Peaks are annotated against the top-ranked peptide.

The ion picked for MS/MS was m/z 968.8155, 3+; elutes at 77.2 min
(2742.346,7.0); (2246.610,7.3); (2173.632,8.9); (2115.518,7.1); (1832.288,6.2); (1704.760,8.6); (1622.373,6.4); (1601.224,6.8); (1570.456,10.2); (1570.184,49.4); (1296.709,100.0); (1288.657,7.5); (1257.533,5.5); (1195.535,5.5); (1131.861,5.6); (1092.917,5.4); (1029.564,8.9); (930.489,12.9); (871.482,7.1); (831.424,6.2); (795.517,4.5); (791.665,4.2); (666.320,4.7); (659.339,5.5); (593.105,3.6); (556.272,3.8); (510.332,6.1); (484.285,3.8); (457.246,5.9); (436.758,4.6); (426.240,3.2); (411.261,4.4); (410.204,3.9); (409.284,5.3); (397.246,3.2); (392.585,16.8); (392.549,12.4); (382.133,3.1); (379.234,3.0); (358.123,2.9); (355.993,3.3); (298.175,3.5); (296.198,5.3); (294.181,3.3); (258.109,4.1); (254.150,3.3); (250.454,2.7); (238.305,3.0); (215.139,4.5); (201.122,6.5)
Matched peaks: y8 930.489, y9 1029.564, y12 1288.657, y7 831.424, y3 457.246, y5 659.339, b4-NH3 410.204, b5 556.272, y2 294.181
Plausible peptides:
1. GQIQELLSC[+57.0215]GSLTNDTSAVVTATTYFK: fairly high, 90%
Modified residues: carbamidomethylation on C9 | Molecular formula: C125H202N32O45S | Theoretical neutral mass: 2903.4223 Da | Error: +0.8 ppm | Explained intensity: 14% | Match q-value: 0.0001 | Taxon: Schistosoma mansoni | Residues whose order the peaks leave open: G1-E5, L6-D15, T16-A18, T21-A22, F26-K27

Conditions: Organism(s): Schistosoma mansoni. Digested with trypsin.